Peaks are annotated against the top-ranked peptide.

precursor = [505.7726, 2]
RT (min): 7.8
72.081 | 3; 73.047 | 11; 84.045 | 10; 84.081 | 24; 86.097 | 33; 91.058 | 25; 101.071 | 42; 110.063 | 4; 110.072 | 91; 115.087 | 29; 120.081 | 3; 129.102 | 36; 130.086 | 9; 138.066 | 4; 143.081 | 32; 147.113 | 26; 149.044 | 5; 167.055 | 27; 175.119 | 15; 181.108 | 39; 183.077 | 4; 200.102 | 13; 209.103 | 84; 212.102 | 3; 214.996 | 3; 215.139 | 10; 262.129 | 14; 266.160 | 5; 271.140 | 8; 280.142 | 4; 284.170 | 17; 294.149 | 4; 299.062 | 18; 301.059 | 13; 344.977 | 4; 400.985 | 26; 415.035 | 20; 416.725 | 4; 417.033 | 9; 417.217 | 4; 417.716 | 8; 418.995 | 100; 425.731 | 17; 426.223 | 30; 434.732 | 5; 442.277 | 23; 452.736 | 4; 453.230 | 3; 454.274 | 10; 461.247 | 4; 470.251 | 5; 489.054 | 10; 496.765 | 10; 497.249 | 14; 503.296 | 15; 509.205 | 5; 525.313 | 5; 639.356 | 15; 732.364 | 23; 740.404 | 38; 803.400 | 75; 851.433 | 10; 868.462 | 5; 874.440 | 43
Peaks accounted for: 147.113: y1, 284.170: y2, 454.274: y4, 525.313: y5, 639.356: y6, 740.404: y7, 868.462: y8, 434.732: y8++, 470.251: y9++, 143.081: b2, 271.140: b3, 129.102: y1-H2O, 130.086: y1-NH3, 266.160: y2-H2O, 851.433: y8-NH3, 425.731: y8-H2O++, 426.223: y8-NH3++, 461.247: y9-H2O++, 115.087: a2, 496.765: precursor-H2O++, 84.045: immonium Q-NH3, 84.081: immonium K-NH3, 86.097: immonium L/I, 101.071: immonium Q, 110.072: immonium H
Shortlist:
- AAQTNAGLHK (firm)
Theoretical neutral mass: 1009.5305 Da; Bonds covered: 8 of 9; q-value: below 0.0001; Order not fixed by the main ion series: G7-L8
Probably mixed in: HAAGGDISQR (2+), giving 175.119: y1, 209.103: b2, 280.142: b3, 503.296: y4, 509.205: b6, 732.364: y7, 803.400: y8, 874.440: y9

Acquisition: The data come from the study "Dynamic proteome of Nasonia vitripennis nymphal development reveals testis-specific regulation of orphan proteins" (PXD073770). Source species: Nasonia vitripennis. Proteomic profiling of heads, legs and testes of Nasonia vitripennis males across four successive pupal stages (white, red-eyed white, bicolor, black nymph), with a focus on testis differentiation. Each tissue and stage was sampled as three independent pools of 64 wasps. The digest was prepared with trypsin. The instrument was Q Exactive HF.